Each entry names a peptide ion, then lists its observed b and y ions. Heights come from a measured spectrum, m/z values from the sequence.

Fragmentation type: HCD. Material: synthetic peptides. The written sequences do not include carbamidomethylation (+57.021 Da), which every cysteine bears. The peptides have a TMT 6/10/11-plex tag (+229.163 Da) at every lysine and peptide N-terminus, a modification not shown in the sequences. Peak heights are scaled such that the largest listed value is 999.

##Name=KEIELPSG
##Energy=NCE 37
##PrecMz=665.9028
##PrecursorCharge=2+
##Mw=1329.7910
ProductMz	Abund	label
163.071	20	y2
260.124	380	y3
373.208	40	y4
479.802	999	b4²⁺
536.344	450	b5²⁺
584.871	60	b6²⁺
587.428	30	b1
628.387	50	b7²⁺
716.471	60	b2
829.555	50	b3
958.597	260	b4
1071.681	100	b5

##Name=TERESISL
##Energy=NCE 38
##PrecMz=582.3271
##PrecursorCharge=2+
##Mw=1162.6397
ProductMz	Abund	label
132.102	350	y1
219.134	999	y2
331.218	150	b1
332.218	40	y3
373.206	300	b4²⁺
416.722	639	b5²⁺
417.222	230	y7²⁺
460.260	350	b2
473.264	320	b6²⁺
516.780	719	b7²⁺
616.362	20	b3
704.394	110	y6
745.404	20	b4
832.436	40	b5
833.436	70	y7
945.520	40	b6
1032.552	20	b7

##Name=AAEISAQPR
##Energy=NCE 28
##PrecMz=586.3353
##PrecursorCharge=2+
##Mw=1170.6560
ProductMz	Abund	label
175.119	728	y1
272.172	395	y2
301.207	531	b1
372.244	291	b2
400.230	125	y3
471.267	94	y4
501.287	739	b3
558.299	208	y5
614.371	468	b4
671.383	552	y6
701.403	645	b5
772.440	645	b6
800.426	364	y7
871.463	666	y8
900.499	999	b7

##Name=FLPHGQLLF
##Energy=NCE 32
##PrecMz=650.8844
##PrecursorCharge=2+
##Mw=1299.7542
ProductMz	Abund	label
279.170	20	y2
362.721	80	b4²⁺
377.239	40	b1
391.232	150	b5²⁺
455.261	999	b6²⁺
490.323	160	b2
511.803	450	b7²⁺
568.345	70	b8²⁺
587.375	40	b3
724.434	90	b4
781.456	50	b5
811.446	10	y7
909.514	20	b6